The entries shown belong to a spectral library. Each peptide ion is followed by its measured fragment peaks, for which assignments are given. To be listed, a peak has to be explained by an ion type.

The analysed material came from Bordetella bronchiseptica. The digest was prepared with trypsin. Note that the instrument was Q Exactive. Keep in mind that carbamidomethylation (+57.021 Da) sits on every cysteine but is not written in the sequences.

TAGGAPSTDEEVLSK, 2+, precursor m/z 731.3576
101.0714	22	AG-CO internal
129.0661	10	AG internal
129.1024	38	y1-H2O
130.0867	20	y1-NH3
145.0974	100	a2
147.1131	23	y1
155.0816	17	b2-H2O
157.0970	16	PS-CO internal
173.0922	75	b2
185.0923	22	PS internal
186.0872	30	AGG internal
212.1040	29	b3-H2O
230.1134	17	b3
234.1445	27	y2
256.1288	13	APS internal
257.1255	12	AGGA internal
269.1250	36	b4-H2O
287.1356	36	b4
313.1510	10	GAPS internal
330.1764	21	a5
340.1616	43	b5-H2O
347.2283	18	y3
358.1718	34	b5
401.1652	20	PSTD internal
446.2978	12	y4
530.2111	11	PSTDE internal
552.7762	13	y10++
575.3444	14	y5
659.2556	30	PSTDEE internal
704.3802	11	y6
819.4114	10	y7
920.4640	11	y8
1007.4906	28	y9
1104.5442	97	y10
1289.6201	14	y13
Confidence in the match: confident, 99%

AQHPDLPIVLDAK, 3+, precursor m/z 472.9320
110.0712	72	immonium H
129.1023	66	y1-H2O
130.0862	37	y1-NH3
147.1126	60	y1
200.1377	10	y2-H2O
218.1497	100	y2
275.1253	15	b5++
319.1497	23	b3-H2O
328.1844	25	VLD internal
333.1758	48	y3
337.1612	82	b3
350.1467	21	HPD internal
380.1944	10	b7++
446.2594	36	y4
463.2273	12	HPDL internal
538.3187	13	PIVLD internal
545.3284	46	y5
549.2410	34	b5
634.3294	30	a6
658.4154	19	y6
662.3251	63	b6
Confidence in the match: confident, 99%

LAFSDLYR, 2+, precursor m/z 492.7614
120.0811	100	immonium F
136.0758	11	immonium Y
157.1337	55	a2
158.0922	7	y1-NH3
175.1191	30	y1
185.1286	26	b2
191.1179	6	AF-CO internal
207.1126	8	FS-CO internal
219.1133	3	AF internal
235.1057	4	FS internal
316.1479	4	SDL internal
321.1546	11	y2-NH3
332.1237	6	FSD-H2O internal
338.1826	6	y2
350.1345	8	FSD internal
451.2668	29	y3
566.2927	11	y4
653.3267	33	y5
800.3951	44	y6
871.4238	23	y7
Confidence in the match: confident, 99%